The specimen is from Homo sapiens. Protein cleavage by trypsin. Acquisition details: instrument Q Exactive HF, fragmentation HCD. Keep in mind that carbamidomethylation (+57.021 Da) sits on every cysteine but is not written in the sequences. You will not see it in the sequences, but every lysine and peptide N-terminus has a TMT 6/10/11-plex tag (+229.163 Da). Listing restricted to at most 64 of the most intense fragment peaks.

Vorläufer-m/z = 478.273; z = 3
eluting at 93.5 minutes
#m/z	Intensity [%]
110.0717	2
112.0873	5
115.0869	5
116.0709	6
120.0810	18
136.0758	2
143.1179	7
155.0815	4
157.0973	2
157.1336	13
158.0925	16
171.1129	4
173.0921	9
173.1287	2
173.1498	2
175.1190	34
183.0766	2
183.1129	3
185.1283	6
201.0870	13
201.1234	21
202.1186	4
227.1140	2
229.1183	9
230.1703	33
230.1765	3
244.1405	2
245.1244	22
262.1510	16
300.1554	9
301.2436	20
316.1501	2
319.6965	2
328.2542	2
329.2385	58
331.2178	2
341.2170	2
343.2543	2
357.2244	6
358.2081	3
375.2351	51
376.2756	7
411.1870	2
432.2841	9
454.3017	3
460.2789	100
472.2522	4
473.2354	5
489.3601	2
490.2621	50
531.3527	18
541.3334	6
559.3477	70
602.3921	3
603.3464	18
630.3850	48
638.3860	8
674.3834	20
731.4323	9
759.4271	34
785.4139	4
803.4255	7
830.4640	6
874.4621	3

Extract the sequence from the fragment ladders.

Precursor neutral mass is 1431.797 Da (m/z 478.273, charge state 3+).

We read the y series from the C-terminus, starting from water plus a proton (19.018):
y1 175.1190: +156.1012 = R
y2 262.1510: +87.0320 = S
y3 375.2351: +113.0841 = L/I
y4 490.2621: +115.0270 = D
y5 603.3464: +113.0843 = L/I
y6 674.3834: +71.0370 = A
y7 803.4255: +129.0421 = E
y8 874.4621: +71.0366 = A
Taking the last y ion from MH+ leaves 558.34 = an unread stretch

b series (read from the N-terminus; start 1.007, a proton):
b1 329.2385: +328.2312 = V with the terminal +229.16
b2 460.2789: +131.0404 = M
b3 559.3477: +99.0688 = V
b4 630.3850: +71.0373 = A
b5 759.4271: +129.0421 = E
b6 830.4640: +71.0369 = A

The match is the peptide VMVAEALDISR. Its calculated mass is 1431.796 Da. The ladders do not distinguish L from I.

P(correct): 0.99
What each peak is:
imm. R-NH3 112.0873
int VA-CO 143.1179
int AL-CO 157.1336
y1-NH3 158.0925
int VA 171.1129
int AE-CO 173.0921
int IS-CO 173.1287
y1 175.1190
int AE-H2O 183.0766
int IS-H2O 183.1129
int AL 185.1283
int AE 201.0870
int IS 201.1234
int LD 229.1183
intact tag 230.1703
y2-H2O 244.1405
y2-NH3 245.1244
y2 262.1510
int VAE 300.1554
a1 301.2436
int DIS 316.1501
b1 329.2385
y3-H2O 357.2244
y3-NH3 358.2081
y3 375.2351
a2 432.2841
b2 460.2789
y4-H2O 472.2522
y4-NH3 473.2354
y4 490.2621
a3 531.3527
b3-H2O 541.3334
b3 559.3477
a4 602.3921
y5 603.3464
b4 630.3850
y6 674.3834
a5 731.4323
b5 759.4271
y7-H2O 785.4139
y7 803.4255
b6 830.4640
y8 874.4621